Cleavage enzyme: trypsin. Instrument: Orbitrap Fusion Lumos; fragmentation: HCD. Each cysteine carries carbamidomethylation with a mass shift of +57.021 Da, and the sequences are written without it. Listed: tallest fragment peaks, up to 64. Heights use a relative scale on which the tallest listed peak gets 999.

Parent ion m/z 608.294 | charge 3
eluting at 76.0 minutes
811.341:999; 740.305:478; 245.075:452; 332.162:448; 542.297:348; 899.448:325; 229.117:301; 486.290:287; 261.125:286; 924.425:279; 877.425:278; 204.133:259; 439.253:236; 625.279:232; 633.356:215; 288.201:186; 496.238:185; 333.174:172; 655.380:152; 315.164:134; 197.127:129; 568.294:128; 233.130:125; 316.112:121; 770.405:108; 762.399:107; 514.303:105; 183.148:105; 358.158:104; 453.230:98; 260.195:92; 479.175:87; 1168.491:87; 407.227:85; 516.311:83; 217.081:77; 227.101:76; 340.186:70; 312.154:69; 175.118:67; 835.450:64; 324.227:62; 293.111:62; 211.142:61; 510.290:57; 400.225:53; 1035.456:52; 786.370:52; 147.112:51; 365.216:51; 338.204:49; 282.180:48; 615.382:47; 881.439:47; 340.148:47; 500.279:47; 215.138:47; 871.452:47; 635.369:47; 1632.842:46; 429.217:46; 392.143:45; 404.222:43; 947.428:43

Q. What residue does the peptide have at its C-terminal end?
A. The residue is lysine (K).

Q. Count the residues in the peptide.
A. Its length is 16 residues.

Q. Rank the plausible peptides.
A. M(+15.99)IAPILDEIADEYQ(+0.98)GK
Estimated probability: 99%
Could also be: -

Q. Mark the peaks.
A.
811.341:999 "y(7)"; 740.305:478 "y(6)"; 245.075:452 "internal DE"; 332.162:448 "b(3)"; 542.297:348 "b(5)"; 899.448:325 "b(8)"; 229.117:301 "internal LD"; 486.290:287 "?"; 261.125:286 "b(2)"; 924.425:279 "y(8)"; 877.425:278 "?"; 204.133:259 "y(2)"; 439.253:236 "internal PILD"; 625.279:232 "y(5)"; 633.356:215 "?"; 288.201:186 "?"; 496.238:185 "y(4)"; 333.174:172 "y(3)"; 655.380:152 "b(6)"; 315.164:134 "y(3)-H2O"; 197.127:129 "b(2)-CH4SO"; 568.294:128 "internal PILDE"; 233.130:125 "a(2)"; 316.112:121 "internal ADE"; 770.405:108 "b(7)"; 762.399:107 "?"; 514.303:105 "a(5)"; 183.148:105 "internal PI-CO"; 358.158:104 "internal LDE"; 453.230:98 "?"; 260.195:92 "?"; 479.175:87 "internal ADEY"; 1168.491:87 "y(10)"; 407.227:85 "?"; 516.311:83 "?"; 217.081:77 "internal DE-CO"; 227.101:76 "?"; 340.186:70 "?"; 312.154:69 "?"; 175.118:67 "?"; 835.450:64 "b(8)-CH4SO"; 324.227:62 "internal PIL"; 293.111:62 "internal EY"; 211.142:61 "internal PI"; 510.290:57 "?"; 400.225:53 "?"; 1035.456:52 "y(9)-H2O"; 786.370:52 "?"; 147.112:51 "y(1)"; 365.216:51 "b(4)-CH4SO"; 338.204:49 "?"; 282.180:48 "internal IAP"; 615.382:47 "?"; 881.439:47 "b(8)-H2O"; 340.148:47 "internal LDE-H2O"; 500.279:47 "?"; 215.138:47 "?"; 871.452:47 "a(8)"; 635.369:47 "?"; 1632.842:46 "?"; 429.217:46 "b(4)"; 392.143:45 "?"; 404.222:43 "?"; 947.428:43 "?"

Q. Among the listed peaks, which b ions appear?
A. b2, b3, b4, b5, b6, b7 and b8.

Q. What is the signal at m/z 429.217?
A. That's b(4) at m/z 429.217, in other words the first 4 residues (MIAP), charge 1+.

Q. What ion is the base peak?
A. m/z 811.341 is identified as y(7), representing the last 7 residues (ADEYQGK), charge 1+.